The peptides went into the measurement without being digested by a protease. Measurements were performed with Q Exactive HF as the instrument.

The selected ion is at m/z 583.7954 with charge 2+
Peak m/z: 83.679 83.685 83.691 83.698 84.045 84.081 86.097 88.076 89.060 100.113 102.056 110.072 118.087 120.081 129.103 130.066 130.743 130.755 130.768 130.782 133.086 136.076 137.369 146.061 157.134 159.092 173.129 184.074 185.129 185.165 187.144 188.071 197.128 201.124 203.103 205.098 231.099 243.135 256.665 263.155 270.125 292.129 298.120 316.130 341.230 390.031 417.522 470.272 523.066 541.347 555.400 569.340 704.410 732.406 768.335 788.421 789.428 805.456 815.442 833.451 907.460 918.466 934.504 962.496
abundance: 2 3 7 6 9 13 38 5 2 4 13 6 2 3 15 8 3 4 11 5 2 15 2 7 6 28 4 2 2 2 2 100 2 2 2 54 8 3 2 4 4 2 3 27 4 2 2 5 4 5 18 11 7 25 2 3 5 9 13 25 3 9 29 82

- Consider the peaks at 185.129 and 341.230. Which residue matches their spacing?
  Gap: 156.101 | Match: arginine (R) | Residue mass: 156.101

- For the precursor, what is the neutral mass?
  Multiplying (m/z − 1.00728) by 2 gives a neutral mass of 1165.576 Da.

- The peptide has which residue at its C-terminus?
  That is tryptophan (W).

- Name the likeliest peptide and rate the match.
  LAREVYTEW
Est. probability: 99%

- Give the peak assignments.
  205.098  y1
185.129  b2
341.230  b3
470.272  b4
569.340  b5
732.406  b6
833.451  b7
962.496  b8
316.130  y2-H2O
815.442  b7-H2O
157.134  a2
541.347  a5
704.410  a6
805.456  a7
934.504  a8
203.103  internal-TE-CO
231.099  internal-TE
84.045  imm(E-H2O)
86.097  imm(L/I)
102.056  imm(E)
136.076  imm(Y)
159.092  imm(W)

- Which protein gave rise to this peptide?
  Transcription elongation factor A N-terminal and central domain-containing protein 2 (TCEANC2, Q96MN5), residues 99 to 107.

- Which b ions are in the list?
  b2, b3, b4, b5, b6, b7 and b8.